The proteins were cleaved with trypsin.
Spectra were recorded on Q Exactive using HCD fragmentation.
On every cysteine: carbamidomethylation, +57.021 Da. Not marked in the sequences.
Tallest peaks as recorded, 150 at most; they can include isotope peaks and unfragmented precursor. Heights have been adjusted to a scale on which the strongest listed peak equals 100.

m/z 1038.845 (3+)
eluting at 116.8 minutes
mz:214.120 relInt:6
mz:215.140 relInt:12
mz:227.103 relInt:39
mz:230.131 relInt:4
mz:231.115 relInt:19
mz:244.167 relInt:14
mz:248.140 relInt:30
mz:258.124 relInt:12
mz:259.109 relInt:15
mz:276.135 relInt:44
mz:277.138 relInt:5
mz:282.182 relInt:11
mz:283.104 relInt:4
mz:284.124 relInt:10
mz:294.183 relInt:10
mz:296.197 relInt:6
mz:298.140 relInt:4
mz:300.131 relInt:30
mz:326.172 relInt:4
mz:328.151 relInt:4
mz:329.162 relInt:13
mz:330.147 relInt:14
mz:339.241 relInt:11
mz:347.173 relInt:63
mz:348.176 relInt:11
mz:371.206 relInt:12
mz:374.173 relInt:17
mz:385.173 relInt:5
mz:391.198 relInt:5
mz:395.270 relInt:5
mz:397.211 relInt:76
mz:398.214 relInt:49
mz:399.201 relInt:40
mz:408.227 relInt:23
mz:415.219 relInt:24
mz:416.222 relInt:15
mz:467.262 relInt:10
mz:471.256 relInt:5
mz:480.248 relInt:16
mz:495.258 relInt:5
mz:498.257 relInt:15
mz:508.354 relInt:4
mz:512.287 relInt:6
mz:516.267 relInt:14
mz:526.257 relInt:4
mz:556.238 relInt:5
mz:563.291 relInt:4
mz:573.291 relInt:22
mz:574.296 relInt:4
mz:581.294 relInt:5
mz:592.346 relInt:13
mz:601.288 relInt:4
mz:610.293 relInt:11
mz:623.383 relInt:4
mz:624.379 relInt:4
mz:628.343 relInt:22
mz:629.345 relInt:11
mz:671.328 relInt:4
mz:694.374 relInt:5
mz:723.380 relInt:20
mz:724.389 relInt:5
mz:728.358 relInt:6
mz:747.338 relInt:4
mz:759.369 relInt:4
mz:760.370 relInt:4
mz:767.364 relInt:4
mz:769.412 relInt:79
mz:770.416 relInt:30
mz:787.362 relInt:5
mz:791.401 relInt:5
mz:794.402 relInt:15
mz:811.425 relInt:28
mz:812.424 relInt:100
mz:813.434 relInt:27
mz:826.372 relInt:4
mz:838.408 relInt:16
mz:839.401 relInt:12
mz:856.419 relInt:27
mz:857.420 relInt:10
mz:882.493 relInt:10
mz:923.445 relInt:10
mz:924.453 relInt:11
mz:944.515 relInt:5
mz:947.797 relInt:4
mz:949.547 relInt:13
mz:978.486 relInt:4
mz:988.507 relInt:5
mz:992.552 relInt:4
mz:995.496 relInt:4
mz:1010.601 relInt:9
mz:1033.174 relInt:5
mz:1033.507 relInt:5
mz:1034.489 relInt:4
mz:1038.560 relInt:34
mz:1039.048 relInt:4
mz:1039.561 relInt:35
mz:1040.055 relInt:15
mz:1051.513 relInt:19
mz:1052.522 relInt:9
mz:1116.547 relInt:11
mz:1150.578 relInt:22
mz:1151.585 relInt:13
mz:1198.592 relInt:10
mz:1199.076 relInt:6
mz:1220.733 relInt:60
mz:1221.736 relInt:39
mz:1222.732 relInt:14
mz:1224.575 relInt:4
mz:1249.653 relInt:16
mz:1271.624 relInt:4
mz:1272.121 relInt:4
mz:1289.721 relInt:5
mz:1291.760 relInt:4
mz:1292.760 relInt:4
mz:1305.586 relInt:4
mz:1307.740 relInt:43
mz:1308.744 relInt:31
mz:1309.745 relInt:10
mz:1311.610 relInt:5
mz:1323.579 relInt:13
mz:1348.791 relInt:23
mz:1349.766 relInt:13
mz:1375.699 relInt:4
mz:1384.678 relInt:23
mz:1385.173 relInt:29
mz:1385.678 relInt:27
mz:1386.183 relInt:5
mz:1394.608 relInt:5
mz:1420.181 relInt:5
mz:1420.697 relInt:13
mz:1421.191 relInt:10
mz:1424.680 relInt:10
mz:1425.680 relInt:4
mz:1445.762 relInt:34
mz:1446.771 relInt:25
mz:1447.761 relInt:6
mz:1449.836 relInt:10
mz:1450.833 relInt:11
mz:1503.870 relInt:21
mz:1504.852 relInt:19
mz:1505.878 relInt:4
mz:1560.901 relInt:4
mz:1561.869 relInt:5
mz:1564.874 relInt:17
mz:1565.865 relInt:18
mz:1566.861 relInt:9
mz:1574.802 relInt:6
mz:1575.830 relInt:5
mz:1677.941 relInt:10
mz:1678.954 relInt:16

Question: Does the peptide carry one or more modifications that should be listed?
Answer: Nope.

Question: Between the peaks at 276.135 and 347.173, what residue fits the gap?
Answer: Gap: 71.038 | Match: alanine (A) | Residue mass: 71.037

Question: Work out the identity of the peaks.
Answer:
- 294.183: y2
- 408.227: y3
- 592.346: y5
- 794.402: y7
- 923.445: y8
- 1051.513: y9
- 526.257: y9²⁺
- 1150.578: y10
- 1249.653: y11
- 1445.762: y13
- 723.380: y13²⁺
- 1574.802: y14
- 1116.547: y20²⁺
- 1271.624: y22²⁺
- 1384.678: y24²⁺
- 1420.181: y25²⁺
- 276.135: b2
- 347.173: b3
- 391.198: y3-NH3
- 1034.489: y9-NH3
- 258.124: b2-H2O
- 259.109: b2-NH3
- 329.162: b3-H2O
- 330.147: b3-NH3
- 556.238: b5-NH3
- 1394.608: b12-H2O
- 826.372: b14-H2O²⁺
- 248.140: a2
- 1033.174: precursor-NH3³⁺
- 296.197: PVV internal
- 298.140: APE internal
- 326.172: EPV internal
- 374.173: PEF internal
- 277.138: b2 iso1
- 348.176: b3 iso1
- 924.453: y8 iso1
- 1033.507: precursor-NH3³⁺ iso1
- 1052.522: y9 iso1
- 1151.585: y10 iso1
- 1272.121: y22²⁺ iso1
- 1385.173: y24²⁺ iso1
- 1385.678: y24²⁺ iso2
- 1386.183: y24²⁺ iso3
- 1446.771: y13 iso1

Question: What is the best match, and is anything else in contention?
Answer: QFAPEFYGDDELKEPVVVQESDAINFK (confidence 0.99)

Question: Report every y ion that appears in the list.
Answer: y2, y3, y5, y7, y8, y9, y10, y11, y13, y14, y20, y22, y24 and y25.

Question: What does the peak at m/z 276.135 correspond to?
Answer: Ion: b2. m/z: 276.135. Corresponds to the first 2 residues (QF), charge 1+.